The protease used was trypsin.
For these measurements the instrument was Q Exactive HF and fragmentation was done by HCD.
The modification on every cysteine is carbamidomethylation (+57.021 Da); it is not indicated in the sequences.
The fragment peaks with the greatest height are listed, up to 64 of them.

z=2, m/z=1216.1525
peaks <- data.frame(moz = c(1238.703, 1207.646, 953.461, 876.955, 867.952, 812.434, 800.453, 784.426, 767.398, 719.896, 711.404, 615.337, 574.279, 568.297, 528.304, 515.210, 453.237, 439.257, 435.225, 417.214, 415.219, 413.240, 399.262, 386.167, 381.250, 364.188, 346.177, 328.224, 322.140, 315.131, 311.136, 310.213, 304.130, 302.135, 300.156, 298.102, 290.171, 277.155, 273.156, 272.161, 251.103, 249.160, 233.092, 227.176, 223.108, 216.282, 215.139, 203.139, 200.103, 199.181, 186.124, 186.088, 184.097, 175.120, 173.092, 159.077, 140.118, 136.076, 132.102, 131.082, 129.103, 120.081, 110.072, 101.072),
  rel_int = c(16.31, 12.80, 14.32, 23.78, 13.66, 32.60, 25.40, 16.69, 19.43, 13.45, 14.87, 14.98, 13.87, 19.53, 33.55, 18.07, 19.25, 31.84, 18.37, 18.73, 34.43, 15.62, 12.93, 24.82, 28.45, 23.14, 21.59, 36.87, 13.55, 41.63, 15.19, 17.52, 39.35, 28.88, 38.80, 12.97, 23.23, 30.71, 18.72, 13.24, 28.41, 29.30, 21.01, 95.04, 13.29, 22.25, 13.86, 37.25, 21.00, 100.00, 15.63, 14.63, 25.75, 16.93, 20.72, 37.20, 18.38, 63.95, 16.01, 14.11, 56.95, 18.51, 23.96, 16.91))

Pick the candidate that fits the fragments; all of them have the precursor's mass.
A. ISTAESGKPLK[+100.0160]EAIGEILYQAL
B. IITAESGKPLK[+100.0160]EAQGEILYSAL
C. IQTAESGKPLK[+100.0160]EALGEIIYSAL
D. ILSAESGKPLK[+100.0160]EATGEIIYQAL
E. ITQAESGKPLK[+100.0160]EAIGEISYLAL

IITAESGKPLK[+100.0160]EAQGEILYSAL, choice B.

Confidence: 0.90
Fragment ions: 101.072 -> Imm-Q, 131.082 -> internal-SA-CO, 132.102 -> y1, 136.076 -> Imm-Y, 159.077 -> internal-SA, 173.092 -> internal-TA, 186.088 -> internal-QG, 186.124 -> internal-GK, 199.181 -> a2, 200.103 -> internal-AQ, 203.139 -> y2, 215.139 -> internal-IT, 223.108 -> internal-YS-CO, 227.176 -> b2, 233.092 -> internal-YS-H2O, 249.160 -> internal-LY-CO, 251.103 -> internal-YS, 272.161 -> y3-H2O, 273.156 -> internal-SGK, 277.155 -> internal-LY, 290.171 -> y3, 300.156 -> internal-GEI, 302.135 -> internal-TAE, 304.130 -> internal-YSA-H2O, 310.213 -> b3-H2O, 315.131 -> internal-QGE, 322.140 -> internal-YSA, 328.224 -> b3, 346.177 -> internal-LYS-H2O, 364.188 -> internal-LYS, 381.250 -> b4-H2O, 386.167 -> internal-EAQG, 399.262 -> b4, 413.240 -> internal-GEIL, 415.219 -> internal-ITAE, 435.225 -> y4-H2O, 439.257 -> internal-PLK[+100.0160], 453.237 -> y4, 528.304 -> b5, 568.297 -> internal-PLK[+100.0160]E, 615.337 -> b6, 719.896 -> b13²⁺, 767.398 -> internal-PLK[+100.0160]EAQ, 800.453 -> b8, 812.434 -> b15²⁺, 867.952 -> b16-H2O²⁺, 876.955 -> b16²⁺, 1207.646 -> precursor-NH3²⁺, 1238.703 -> b11